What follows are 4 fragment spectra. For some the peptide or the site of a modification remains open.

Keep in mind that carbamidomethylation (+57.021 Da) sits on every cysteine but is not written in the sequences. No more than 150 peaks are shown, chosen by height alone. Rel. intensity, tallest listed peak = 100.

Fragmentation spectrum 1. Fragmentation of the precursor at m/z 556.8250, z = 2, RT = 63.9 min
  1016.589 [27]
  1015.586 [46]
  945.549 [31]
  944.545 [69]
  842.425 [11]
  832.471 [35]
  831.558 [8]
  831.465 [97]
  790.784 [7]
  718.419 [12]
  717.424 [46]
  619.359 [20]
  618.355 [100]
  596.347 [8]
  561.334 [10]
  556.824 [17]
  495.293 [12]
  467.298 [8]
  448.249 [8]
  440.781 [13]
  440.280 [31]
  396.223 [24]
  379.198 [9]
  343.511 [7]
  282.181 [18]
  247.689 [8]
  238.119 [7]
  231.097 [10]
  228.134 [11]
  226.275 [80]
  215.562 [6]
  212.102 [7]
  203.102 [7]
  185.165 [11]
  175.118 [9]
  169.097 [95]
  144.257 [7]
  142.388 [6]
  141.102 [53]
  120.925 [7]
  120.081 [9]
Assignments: y1 (175.12); y4 (448.25); y5 (561.33); y6 (618.36); y7 (717.42); y8 (831.47); y9 (944.55); y10 (1015.59); b2 (169.10); b3 (282.18); b4 (396.22); b5 (495.29); b4-NH3 (379.20); a2 (141.10); a5 (467.30); parent++ (556.82); internal LN (228.13); y6 M+1 (619.36); y8 M+1 (832.47); y9 M+1 (945.55); y10 M+1 (1016.59)
First choice: PALNVGLSVSR, fairly confident, 85%; PAINVGISVSR, doubtful, 15%
Mass alone cannot separate the I and L versions.
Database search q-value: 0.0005

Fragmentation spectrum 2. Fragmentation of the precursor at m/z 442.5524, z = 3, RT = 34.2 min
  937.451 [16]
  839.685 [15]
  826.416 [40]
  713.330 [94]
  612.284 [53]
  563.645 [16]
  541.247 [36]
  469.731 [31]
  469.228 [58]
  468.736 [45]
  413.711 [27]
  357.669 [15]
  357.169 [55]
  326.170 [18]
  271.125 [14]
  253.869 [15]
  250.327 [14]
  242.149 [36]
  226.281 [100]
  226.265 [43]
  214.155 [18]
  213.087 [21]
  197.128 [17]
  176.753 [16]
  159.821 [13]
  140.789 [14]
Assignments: none
First choice: none found

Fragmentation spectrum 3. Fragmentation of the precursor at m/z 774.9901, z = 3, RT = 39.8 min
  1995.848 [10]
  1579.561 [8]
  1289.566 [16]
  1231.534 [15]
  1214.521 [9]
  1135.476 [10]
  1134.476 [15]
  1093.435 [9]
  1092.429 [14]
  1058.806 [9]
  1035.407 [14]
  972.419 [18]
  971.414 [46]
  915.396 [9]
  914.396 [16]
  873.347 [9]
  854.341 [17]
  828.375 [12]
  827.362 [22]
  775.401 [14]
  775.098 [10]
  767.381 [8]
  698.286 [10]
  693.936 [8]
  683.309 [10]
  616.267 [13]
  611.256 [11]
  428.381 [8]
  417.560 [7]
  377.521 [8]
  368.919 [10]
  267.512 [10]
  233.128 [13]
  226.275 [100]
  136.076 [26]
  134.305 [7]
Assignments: y6 (683.31); y8 (827.36); y9 (914.40); y10 (971.41); y11 (1134.48); y12 (1231.53); y12++ (616.27); b7 (611.26); b8 (698.29); b11 (1035.41); b12 (1092.43); y12-NH3 (1214.52); b10-H2O (854.34); imm Y (136.08); y9 M+1 (915.40); y10 M+1 (972.42); b12 M+1 (1093.44); y11 M+1 (1135.48)
First choice: HGSGSGQSSSYGPYGSGSGW(kyn)SSSR, doubtful, 35%

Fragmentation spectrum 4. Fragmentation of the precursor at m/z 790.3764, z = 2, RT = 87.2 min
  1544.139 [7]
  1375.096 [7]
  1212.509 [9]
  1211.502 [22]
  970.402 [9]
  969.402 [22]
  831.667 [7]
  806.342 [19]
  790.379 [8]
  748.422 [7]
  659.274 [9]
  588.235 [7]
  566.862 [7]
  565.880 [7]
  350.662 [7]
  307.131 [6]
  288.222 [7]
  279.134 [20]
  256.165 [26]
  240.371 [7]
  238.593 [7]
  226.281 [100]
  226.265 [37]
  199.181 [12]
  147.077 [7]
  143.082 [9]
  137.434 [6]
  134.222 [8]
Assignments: y4 (588.24); y5 (659.27); y6 (806.34); y7 (969.40); y9 (1211.50); b2 (143.08); b3 (256.17); parent++ (790.38); y7 M+1 (970.40); y9 M+1 (1212.51)
First choice: AALLNQYFADM(diox)YK, fairly confident, 90%
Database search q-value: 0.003

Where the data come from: Species in the dataset: Synechocystis sp. PCC 6803 and Chlamydomonas reinhardtii. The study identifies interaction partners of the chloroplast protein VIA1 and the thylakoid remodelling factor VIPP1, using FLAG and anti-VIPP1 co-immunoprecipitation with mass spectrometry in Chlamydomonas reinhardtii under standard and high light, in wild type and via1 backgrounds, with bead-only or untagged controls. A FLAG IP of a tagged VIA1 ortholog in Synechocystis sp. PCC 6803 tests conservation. Experimental condition: extract: co-immunoprecipitation eluate, in-gel trypsin digest. enzyme=trypsin. Fragmentation used: HCD.